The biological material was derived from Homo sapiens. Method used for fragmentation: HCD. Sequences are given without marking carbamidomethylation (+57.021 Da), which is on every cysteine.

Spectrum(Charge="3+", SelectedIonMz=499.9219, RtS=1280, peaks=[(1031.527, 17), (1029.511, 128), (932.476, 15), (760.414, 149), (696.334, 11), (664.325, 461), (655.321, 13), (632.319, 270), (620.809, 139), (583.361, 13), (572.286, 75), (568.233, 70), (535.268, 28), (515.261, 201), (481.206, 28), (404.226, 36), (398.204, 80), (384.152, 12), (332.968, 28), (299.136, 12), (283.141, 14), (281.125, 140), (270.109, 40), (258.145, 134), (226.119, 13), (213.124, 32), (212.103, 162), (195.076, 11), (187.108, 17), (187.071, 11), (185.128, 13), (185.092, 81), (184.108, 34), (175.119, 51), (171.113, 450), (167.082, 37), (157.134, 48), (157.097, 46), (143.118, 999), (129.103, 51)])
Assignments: 175.119 [y1 +R] | 404.226 [y3 +TQ] | 535.268 [y4 +M] | 632.319 [y5 +P] | 760.414 [y6 +K] | 1029.511 [y9 +PGD] | 515.261 [y9 2+] | 572.286 [y10 2+ +N] | 620.809 [y11 2+ +P] | 664.325 [y12 2+ +S] | 171.113 [b2 +AV] | 258.145 [b3 +S] | 655.321 [y12-H2O 2+] | 143.118 [a2] | 157.097 [internal SP-CO] | 167.082 [internal SP-H2O] | 184.108 [internal PN-CO] | 185.092 [internal SP] | 187.108 [internal VS] | 212.103 [internal PN] | 270.109 [internal PGD] | 281.125 [internal SPN-H2O] | 299.136 [internal SPN] | 384.152 [internal NPGD] | 398.204 [internal VSPN] | 481.206 [internal PNPGD]
Proposed sequence: AVSPNPGDKPMTQR
How sure: confident
Mods: none | Formula: C62H104N20O21S | Calculated monoisotopic mass: 1496.7406 Da | Explained intensity: 92% | Cleavages seen: 9 of 13 | Taxon: Homo sapiens